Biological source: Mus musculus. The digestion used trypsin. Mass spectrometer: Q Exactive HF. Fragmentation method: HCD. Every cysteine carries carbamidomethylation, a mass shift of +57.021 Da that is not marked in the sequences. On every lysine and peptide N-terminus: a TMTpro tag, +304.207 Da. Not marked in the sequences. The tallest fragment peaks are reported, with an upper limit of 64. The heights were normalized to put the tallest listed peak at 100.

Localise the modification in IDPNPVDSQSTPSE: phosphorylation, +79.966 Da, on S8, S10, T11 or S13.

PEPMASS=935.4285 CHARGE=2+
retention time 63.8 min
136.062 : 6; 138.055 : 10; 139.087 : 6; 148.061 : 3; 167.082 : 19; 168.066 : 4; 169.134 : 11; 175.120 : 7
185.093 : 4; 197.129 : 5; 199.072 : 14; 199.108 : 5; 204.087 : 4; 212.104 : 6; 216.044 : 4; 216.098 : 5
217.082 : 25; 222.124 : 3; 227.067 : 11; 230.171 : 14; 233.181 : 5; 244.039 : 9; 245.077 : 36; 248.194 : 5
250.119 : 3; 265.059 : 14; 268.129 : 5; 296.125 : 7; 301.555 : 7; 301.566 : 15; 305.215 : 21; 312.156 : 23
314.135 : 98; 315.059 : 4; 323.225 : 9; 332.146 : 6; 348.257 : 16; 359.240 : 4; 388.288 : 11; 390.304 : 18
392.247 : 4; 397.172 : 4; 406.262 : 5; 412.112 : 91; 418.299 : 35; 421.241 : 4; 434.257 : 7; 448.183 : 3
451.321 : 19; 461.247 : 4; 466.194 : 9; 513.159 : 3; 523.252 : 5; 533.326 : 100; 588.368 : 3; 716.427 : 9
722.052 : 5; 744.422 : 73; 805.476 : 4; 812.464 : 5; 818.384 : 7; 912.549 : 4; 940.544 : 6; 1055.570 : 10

Compatible with y2 at 315.059 and y3 at 412.112: S13. Not compatible: T11. Supporting ion data: y2 at 315.059, y3 at 412.112 and y4 at 513.159. Fit: S13, not S10. ion(s): y2 at 315.059, y3 at 412.112 and y4 at 513.159 | fits: S13 | does not fit: S8. S13 is the modified position, so the peptide reads IDPNPVDSQSTPS[Phospho]E.

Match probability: 95%
Peak assignments: y1 at 148.06 | y2 at 315.06 | y3 at 412.11 | y4 at 513.16 | b1 at 418.30 | b2 at 533.33 | b4 at 744.42 | b6 at 940.54 | b7 at 1055.57 | y2-H3PO4 at 217.08 | y3-H3PO4 at 314.14 | a1 at 390.30 | a4 at 716.43 | a6 at 912.55 | internal-PV-CO at 169.13 | internal-PV at 197.13 | internal-TP at 199.11 | internal-PN at 212.10 | internal-SQ at 216.10 | internal-PS[Phospho] at 265.06 | internal-PVD at 312.16 | internal-PNPVD at 523.25 | intact tag at 305.22